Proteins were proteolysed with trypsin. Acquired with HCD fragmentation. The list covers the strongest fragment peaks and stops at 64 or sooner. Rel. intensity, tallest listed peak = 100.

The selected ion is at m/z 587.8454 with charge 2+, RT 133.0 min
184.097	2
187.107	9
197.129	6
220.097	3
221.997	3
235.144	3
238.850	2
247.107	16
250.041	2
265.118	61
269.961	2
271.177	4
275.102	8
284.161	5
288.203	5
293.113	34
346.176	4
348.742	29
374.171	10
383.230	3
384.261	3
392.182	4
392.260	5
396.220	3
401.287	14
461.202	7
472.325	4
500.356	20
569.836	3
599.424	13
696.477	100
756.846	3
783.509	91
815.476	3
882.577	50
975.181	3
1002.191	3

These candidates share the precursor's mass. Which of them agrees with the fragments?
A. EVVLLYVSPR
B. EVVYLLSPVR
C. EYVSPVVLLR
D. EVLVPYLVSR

The answer is C, EYVSPVVLLR. b and y ions that find a matching peak: 0 for A, 0 for B, 11 for C and 0 for D.

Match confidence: confident
Ion assignments: {"187.107": "internal VS", "197.129": "internal PV", "265.118": "a2", "271.177": "y2-NH3", "275.102": "b2-H2O", "284.161": "internal VSP", "288.203": "y2", "293.113": "b2", "348.742": "y6++", "374.171": "b3-H2O", "383.230": "internal VSPV", "384.261": "y3-NH3", "392.182": "b3", "392.260": "y7++", "401.287": "y3", "461.202": "b4-H2O", "500.356": "y4", "599.424": "y5", "696.477": "y6", "783.509": "y7", "882.577": "y8"}